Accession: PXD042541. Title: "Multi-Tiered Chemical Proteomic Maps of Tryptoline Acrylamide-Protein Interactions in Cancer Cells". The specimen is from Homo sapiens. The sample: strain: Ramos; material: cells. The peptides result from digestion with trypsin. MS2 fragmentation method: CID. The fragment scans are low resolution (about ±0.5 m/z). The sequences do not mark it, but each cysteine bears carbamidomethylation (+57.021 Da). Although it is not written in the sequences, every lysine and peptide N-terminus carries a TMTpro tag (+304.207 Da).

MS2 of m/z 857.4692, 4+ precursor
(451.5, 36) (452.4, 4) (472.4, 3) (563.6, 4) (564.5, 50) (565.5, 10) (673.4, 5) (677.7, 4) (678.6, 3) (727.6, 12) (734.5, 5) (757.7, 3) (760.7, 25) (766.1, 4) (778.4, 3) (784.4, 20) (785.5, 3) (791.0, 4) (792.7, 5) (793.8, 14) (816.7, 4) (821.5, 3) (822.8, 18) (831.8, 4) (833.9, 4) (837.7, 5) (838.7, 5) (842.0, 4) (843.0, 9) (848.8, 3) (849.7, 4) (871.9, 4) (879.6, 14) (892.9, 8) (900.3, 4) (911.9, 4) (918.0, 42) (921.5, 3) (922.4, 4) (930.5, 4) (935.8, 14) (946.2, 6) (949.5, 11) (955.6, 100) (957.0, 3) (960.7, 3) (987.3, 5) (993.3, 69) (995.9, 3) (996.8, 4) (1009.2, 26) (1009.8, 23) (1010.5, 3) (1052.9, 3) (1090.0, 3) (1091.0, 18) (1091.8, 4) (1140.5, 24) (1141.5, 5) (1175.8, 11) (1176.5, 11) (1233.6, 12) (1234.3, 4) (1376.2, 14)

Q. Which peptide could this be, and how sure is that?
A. INEVSSSDDKDAFYVADLGDILK
Confidence in the match: 99%

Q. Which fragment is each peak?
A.
451.5 y1
452.4 y1 13C
564.5 y2
565.5 y2 13C
677.7 y3
760.7 b4
792.7 y4
843.0 b10++
849.7 y5
900.3 b11++
935.8 b12++
1009.2 b13++
1091.0 b14++
1140.5 b15++
1175.8 b16++
1233.6 b17++ or b9-H2O

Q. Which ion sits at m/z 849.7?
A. m/z: 849.7 | Ion: y5 | Description: the last 5 residues (GDILK), charge 1+

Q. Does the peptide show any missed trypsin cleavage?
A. 1, namely after K10.